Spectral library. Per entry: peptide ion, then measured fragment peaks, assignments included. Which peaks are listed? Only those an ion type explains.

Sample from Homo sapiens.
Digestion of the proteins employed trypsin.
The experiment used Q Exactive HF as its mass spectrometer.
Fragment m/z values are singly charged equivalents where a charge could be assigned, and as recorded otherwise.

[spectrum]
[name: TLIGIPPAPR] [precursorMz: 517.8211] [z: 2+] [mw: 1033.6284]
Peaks
171.1123, 40 = int IG
175.1189, 110 = y1
187.1440, 615 = a2
215.1387, 331 = b2
266.1490, 88 = int PPA
269.1601, 142 = y5^2+
367.2351, 77 = b4-18
385.2433, 104 = b4
440.2603, 107 = y4
520.2880, 147 = y5-17
537.3140, 999 = y5
707.4183, 481 = y7
820.5068, 364 = y8
Match confidence: 99%

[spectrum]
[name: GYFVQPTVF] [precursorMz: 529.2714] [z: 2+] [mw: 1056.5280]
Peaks
166.0858, 705 = y1
171.1126, 215 = int PT-28
173.1285, 107 = int TV-28
181.0966, 294 = int PT-18
193.0968, 999 = a2
199.1076, 272 = int PT
201.1238, 146 = int TV
221.0919, 407 = b2
228.1352, 174 = int VQ
247.1442, 98 = y2-18
265.1540, 176 = y2
368.1613, 526 = b3
375.2028, 171 = int FVQ
439.2361, 73 = a4
463.2522, 166 = y4
467.2271, 100 = b4
573.3005, 76 = y5-18
Match confidence: 99%

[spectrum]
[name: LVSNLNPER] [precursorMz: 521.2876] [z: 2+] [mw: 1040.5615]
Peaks
175.1183, 201 = y1
185.1644, 496 = a2
202.0826, 86 = int SN
213.1596, 116 = b2
227.1031, 33 = int PE
315.1671, 30 = int SNL
384.1871, 100 = y3-17
401.2133, 169 = y3
498.2316, 59 = y4-17
515.2546, 147 = y4
628.3402, 142 = y5
742.3766, 122 = y6
812.3860, 74 = y7-17
829.4152, 999 = y7
928.4771, 64 = y8
Match confidence: 99%

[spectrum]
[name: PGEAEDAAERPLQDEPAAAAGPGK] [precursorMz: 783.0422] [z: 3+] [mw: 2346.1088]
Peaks
147.1123, 250 = y1
155.0811, 596 = b2
201.0862, 219 = int EA
204.1341, 258 = y2
284.1224, 793 = b3
301.1872, 659 = y3
355.1588, 440 = b4
358.2080, 616 = y4
429.2484, 496 = y5
500.2794, 236 = y6
739.3982, 522 = y9
924.4071, 248 = b18^2+
932.4476, 477 = y19^2+
1125.5129, 638 = y23^2+
1748.8669, 601 = y18
2250.0564, 896 = y23
2347.0879, 999 = parent
Match confidence: 99%